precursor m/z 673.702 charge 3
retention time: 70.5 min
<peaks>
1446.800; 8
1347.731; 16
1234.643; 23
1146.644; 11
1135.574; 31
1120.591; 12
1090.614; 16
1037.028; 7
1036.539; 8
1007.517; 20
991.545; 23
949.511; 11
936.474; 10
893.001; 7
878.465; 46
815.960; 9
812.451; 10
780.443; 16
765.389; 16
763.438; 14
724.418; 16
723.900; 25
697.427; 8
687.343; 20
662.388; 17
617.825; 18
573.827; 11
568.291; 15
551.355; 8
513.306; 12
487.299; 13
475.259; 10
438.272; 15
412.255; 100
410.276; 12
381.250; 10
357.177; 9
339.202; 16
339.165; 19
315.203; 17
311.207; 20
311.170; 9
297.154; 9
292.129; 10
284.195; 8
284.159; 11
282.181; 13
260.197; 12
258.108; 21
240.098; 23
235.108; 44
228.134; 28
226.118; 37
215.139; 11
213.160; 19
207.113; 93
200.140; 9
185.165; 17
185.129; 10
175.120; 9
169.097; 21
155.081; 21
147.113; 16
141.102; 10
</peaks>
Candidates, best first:
1. YAGPALVIVGEHDALTPPAK, likely
2. YAGPALVIVGEHDAITPPAK, unlikely
Leucine and isoleucine cannot be told apart here.
Identified fragments (first sequence): 141.102 is int(PA-CO); 147.113 is y(1); 155.081 is int(GP); 169.097 is int(PA); 185.129 is int(AL); 185.165 is int(LV-CO); 200.140 is y(2)-H2O; 207.113 is a(2); 213.160 is int(LV); 215.139 is int(LT); 226.118 is int(AGP); 235.108 is b(2); 282.181 is int(PAL); 284.195 is int(ALV); 292.129 is b(3); 297.154 is int(AGPA); 315.203 is y(3); 339.202 is int(GPAL); 381.250 is int(PALV); 412.255 is y(4); 475.259 is y(9)++; 513.306 is y(5); 568.291 is y(11)++; 617.825 is y(12)++; 697.427 is y(7); 723.900 is y(14)++; 780.443 is y(15)++; 812.451 is y(8); 815.960 is y(16)++; 893.001 is y(18)++; 949.511 is y(9); 1135.574 is y(11); 1234.643 is y(12); 1347.731 is y(13); 1446.800 is y(14)
Probably mixed in: EQVIDTPFGTLK [z=2] - 258.108 is b(2); 260.197 is y(2); 357.177 is b(3); 662.388 is y(6); 763.438 is y(7); 878.465 is y(8); 991.545 is y(9); 1090.614 is y(10)

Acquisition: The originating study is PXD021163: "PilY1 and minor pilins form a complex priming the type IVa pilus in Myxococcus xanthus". Species: Myxococcus xanthus DK 1622. Experimental condition: strain: DK1622 derivative. Enzyme: trypsin. The instrument used was Q Exactive.